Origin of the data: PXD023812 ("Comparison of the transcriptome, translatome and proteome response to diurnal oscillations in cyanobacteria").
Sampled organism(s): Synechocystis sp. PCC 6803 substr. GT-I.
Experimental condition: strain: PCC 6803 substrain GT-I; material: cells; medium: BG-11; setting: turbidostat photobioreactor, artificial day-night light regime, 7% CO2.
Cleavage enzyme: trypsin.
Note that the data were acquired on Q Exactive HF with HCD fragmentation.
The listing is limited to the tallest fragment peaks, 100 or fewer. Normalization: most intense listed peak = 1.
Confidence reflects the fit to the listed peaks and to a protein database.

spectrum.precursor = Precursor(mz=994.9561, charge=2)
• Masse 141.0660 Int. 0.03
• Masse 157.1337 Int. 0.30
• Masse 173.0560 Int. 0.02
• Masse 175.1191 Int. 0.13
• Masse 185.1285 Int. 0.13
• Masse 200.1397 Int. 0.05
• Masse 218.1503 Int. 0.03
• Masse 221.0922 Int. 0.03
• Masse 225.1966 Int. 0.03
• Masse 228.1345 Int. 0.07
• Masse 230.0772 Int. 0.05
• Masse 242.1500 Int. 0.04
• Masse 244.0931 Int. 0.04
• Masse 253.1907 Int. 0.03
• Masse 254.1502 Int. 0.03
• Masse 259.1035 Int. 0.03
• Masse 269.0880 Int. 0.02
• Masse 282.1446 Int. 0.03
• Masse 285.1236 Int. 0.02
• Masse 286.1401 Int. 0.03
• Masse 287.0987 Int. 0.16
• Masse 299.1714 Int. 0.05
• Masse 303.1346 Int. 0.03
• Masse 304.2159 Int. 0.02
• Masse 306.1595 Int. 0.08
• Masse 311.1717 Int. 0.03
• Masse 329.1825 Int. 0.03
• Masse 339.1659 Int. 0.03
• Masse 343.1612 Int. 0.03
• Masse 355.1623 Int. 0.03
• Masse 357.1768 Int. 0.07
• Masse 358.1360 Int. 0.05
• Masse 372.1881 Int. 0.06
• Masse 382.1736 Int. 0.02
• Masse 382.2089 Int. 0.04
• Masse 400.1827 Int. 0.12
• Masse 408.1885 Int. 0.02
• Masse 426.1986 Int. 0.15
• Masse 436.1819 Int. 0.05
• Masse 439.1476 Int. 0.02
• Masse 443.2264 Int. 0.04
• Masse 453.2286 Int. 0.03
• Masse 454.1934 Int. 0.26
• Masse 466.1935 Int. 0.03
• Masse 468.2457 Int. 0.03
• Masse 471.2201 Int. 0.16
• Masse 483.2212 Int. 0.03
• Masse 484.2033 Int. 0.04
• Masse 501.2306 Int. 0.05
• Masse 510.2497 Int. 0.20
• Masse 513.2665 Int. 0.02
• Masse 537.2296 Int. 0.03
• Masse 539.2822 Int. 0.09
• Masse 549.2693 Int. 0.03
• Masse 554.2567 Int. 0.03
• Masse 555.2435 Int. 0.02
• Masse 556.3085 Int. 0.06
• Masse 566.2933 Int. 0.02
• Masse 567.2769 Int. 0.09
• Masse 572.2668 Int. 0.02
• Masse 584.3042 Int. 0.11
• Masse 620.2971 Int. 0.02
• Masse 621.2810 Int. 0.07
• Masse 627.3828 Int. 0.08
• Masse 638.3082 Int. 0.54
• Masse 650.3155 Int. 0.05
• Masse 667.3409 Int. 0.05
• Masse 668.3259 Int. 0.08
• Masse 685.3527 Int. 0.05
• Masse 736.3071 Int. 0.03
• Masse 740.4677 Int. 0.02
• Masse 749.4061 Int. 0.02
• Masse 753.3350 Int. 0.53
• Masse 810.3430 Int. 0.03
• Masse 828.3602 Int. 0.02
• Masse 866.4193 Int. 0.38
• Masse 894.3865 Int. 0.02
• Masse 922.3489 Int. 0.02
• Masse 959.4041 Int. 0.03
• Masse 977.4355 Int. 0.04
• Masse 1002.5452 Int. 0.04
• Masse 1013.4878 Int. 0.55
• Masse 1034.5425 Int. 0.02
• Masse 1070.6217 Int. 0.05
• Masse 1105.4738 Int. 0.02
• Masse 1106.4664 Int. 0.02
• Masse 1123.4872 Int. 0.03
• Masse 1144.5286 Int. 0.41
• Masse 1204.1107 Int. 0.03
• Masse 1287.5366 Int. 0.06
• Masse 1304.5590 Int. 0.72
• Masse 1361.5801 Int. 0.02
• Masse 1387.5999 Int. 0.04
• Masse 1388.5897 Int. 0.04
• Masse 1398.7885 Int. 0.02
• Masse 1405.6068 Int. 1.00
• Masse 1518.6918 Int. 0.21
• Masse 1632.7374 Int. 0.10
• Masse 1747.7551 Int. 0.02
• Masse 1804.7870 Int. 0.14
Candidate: AIGDNLTC[+57.0215]MFIDQGFMR
Est. probability: 99%
PTMs: carbamidomethylation on C8
Molecular formula: C85H133N23O26S3
Precursor mass error: +1.1 ppm
Intensity explained: 81%
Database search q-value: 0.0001
Protein: GMP synthase [glutamine-hydrolyzing] (guaA, P49057)
Residues: 261-277
Observed mass: 1987.898 Da
Order not shown by the fragments: A1-I2
Identified fragments: 157.1337 a2, 173.0560 internal-GD, 175.1191 y1, 185.1285 b2, 200.1397 internal-NL-CO, 228.1345 internal-NL, 230.0772 internal-DN, 242.1500 b3, 244.0931 internal-DQ, 286.1401 internal-IGD, 287.0987 internal-GDN, 306.1595 y2, 329.1825 a4, 339.1659 b4-H2O, 343.1612 internal-DNL, 357.1768 b4, 400.1827 internal-IGDN, 439.1476 internal-C[+57.0215]MF, 443.2264 a5, 453.2286 y3, 454.1934 b5-NH3, 471.2201 b5, 510.2497 y4, 556.3085 a6, 566.2933 b6-H2O, 567.2769 b6-NH3, 584.3042 b6, 621.2810 y5-NH3, 638.3082 y5, 667.3409 b7-H2O, 668.3259 b7-NH3, 685.3527 b7, 736.3071 y6-NH3, 753.3350 y6, 828.3602 b8-NH3, 866.4193 y7, 894.3865 y15-NH3++, 959.4041 b9-NH3, 1013.4878 y8, 1105.4738 b10-H2O, 1106.4664 b10-NH3, 1123.4872 b10, 1144.5286 y9, 1287.5366 y10-NH3, 1304.5590 y10, 1387.5999 y11-H2O, 1388.5897 y11-NH3, 1405.6068 y11, 1518.6918 y12, 1632.7374 y13, 1747.7551 y14, 1804.7870 y15